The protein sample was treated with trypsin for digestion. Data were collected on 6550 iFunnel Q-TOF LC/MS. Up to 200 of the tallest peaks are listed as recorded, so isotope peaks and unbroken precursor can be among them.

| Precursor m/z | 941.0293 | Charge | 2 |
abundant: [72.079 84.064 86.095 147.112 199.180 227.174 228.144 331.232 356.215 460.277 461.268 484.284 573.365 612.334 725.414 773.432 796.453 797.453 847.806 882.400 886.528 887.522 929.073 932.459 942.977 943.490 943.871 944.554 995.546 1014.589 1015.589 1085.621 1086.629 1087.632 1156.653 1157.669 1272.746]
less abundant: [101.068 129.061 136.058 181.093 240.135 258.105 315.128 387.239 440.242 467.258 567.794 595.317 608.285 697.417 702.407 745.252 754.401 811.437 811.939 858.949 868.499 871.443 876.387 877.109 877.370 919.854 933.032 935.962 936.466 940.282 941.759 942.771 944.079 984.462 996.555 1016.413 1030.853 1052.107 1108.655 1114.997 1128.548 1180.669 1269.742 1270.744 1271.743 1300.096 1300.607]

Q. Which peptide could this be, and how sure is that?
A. LLEQQLAAQLAELEALK, probability 99%

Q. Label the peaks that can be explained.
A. 1156.653 y11; 725.414 b6; 86.095 Imm-L/I; 1085.621 y10; 147.112 y1; 612.334 b5; 1086.629 y10+i; 484.284 b4; 331.232 y3; 773.432 y7; 356.215 b3; 886.528 y8; 460.277 y4; 1014.589 y9; 995.546 b9; 1015.589 y9+i; 199.180 a2; 227.174 b2; 796.453 b7; 1087.632 y10+2i; 1272.746 y12+3i; 573.365 y5; 996.555 b9+i; 868.499 y8-H2O; 1269.742 y12; 1270.744 y12+i; 595.317 b5-NH3; 702.407 y6; 1271.743 y12+2i; 1108.655 b10; 467.258 b4-NH3

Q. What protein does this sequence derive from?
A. Transcriptional regulator (PP_0017, Q88RW2), residues 9 to 25.

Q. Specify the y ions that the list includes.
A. y1, y3, y4, y5, y6, y7, y8, y9, y10, y11 and y12.

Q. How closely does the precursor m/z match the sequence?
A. Calculated m/z 941.0382 implies an error of -9.5 ppm.